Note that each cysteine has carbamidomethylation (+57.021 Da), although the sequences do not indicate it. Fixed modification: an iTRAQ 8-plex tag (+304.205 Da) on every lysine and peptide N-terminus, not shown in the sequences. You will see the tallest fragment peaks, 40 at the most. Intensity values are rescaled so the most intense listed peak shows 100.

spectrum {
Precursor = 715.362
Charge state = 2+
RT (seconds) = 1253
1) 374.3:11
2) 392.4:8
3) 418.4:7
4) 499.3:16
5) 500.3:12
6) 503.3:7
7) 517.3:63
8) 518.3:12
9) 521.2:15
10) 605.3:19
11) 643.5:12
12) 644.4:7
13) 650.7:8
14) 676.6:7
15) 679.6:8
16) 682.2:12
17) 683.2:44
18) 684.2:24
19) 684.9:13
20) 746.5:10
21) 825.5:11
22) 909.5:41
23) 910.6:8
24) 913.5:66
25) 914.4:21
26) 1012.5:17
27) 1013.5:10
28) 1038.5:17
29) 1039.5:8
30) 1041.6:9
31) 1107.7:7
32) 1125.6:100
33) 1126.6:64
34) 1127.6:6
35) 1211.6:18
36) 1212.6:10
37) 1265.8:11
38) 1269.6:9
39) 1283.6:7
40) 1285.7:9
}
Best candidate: SEYNDQLTR
Estimated probability: 99%
Alternatives: none
Modified residues: only the fixed ones
Theoretical neutral mass: 1428.7152 Da
Cleavages seen: 5 of 8
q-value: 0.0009
Peaks accounted for:
| m/z | ion |
|---|---|
| 392.4 | b1 |
| 499.3 | y4-H2O |
| 503.3 | b2-H2O |
| 517.3 | y4 |
| 518.3 | y4 13C |
| 521.2 | b2 |
| 746.5 | y6 |
| 909.5 | y7 |
| 910.6 | y7 13C |
| 913.5 | b5 |
| 914.4 | b5 13C |
| 1038.5 | y8 |
| 1039.5 | y8 13C |
| 1041.6 | b6 |

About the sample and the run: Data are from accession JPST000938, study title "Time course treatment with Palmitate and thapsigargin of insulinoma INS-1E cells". This one is from Rattus rattus. Conditions of this sample: material: INS-1E insulinoma cells; strain: INS-1E. For digestion, trypsin was used. Acquisition: CID on LTQ Orbitrap Velos. Expect fragment mass errors of up to 0.5 m/z.